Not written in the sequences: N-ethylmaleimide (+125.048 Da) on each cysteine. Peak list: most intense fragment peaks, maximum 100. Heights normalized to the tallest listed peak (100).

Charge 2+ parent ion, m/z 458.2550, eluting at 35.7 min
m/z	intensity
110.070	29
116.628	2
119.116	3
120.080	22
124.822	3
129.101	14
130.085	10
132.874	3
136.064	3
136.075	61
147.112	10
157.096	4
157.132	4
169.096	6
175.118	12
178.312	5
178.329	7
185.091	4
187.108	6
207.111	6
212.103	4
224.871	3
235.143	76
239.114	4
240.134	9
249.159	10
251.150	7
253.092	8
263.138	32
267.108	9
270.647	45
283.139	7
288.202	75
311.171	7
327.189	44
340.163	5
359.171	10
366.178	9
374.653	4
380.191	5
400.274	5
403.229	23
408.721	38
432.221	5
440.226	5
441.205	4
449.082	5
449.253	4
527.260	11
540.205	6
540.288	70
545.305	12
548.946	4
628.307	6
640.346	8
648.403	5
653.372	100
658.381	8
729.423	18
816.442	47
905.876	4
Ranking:
* VYLHDLR | near certain
PTMs: none; Molecular formula: C42H66N12O11; Calculated monoisotopic mass: 914.4974 Da; Error: -2.1 ppm; Share of listed intensity explained: 66%; Backbone bonds with an ion: 6 of 6; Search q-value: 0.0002; Precursor neutral mass: 914.495 Da; Peptide ends: one end was not made by the enzyme; Order not shown by the fragments: none
Peak labels: imm. H = 110.070, imm. Y = 136.075, y1 = 175.118, a2 = 235.143, internal-LH = 251.150, internal-HD = 253.092, b2 = 263.138, y4^2 = 270.647, y2 = 288.202, y5^2 = 327.189, internal-LHD = 366.178, y3 = 403.229, y6^2 = 408.721, prec-H2O^2 = 449.253, y4 = 540.288, b5 = 628.307, y5 = 653.372

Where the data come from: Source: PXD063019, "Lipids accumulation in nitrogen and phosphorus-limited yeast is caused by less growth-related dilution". Species listed for the study: Yarrowia lipolytica and Rhodotorula toruloides. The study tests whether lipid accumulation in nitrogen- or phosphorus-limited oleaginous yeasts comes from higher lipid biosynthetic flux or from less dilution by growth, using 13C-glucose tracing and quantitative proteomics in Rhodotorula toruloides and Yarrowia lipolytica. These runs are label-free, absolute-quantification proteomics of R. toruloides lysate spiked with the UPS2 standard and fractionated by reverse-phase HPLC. Recorded for this sample: strain: IFO0880; material: cells; method: label-free data-dependent acquisition, Orbitrap Fusion Lumos. The sample was digested using trypsin. The method of fragmentation was HCD.